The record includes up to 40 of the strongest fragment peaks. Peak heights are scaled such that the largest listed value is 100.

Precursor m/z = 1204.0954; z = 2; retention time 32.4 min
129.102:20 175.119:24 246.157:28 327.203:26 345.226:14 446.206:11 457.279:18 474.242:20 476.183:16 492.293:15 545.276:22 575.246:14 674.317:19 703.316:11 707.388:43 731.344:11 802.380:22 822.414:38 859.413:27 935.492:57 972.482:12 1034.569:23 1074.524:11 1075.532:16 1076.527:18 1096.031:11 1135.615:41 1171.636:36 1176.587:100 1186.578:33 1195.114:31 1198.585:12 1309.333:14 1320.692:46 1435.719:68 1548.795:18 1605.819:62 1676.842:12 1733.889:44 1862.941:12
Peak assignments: 1435.719 y13; 1605.819 y15; 935.492 y8; 1320.692 y12; 1733.889 y17; 707.388 y6; 1135.615 y10; 822.414 y7; 1195.114 precursor-18(2+); 246.157 y2; 859.413 b9; 327.203 b3; 175.119 y1; 1034.569 y9; 545.276 b5; 802.380 b8; 474.242 b4; 674.317 b6; 1548.795 y14; 476.183 internal-QM(ox)AE; 492.293 y4; 345.226 y3; 972.482 b10; 1862.941 y18; 1676.842 y16; 1096.031 y21-18(2+); 731.344 b7; 446.206 internal-VQM(ox)A
Candidate: VVQM(ox)AEGAGIDGQTVLDNTFVAR
Certainty: very likely, 90%
Mods: oxidation on M4
Formula: C102H167N29O36S
Calculated mass: 2406.1849 Da
Explained intensity: 72%
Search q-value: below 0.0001
From protein: DNA repair and recombination protein RadA (radA, P0CW59)
Residues: 159-181
Protein's organism: Methanococcus maripaludis

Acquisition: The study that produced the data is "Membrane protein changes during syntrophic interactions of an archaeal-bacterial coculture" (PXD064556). Organisms in this study: Nitratidesulfovibrio vulgaris str. Hildenborough and Methanococcus maripaludis S2. Recorded for this sample: treatment: monoculture; material: whole cells; medium: CCMA medium, anaerobic, 37 °C; time: stationary phase. Peptides were generated by digestion with trypsin. Precursors were fragmented using HCD; instrument: Orbitrap Exploris 480.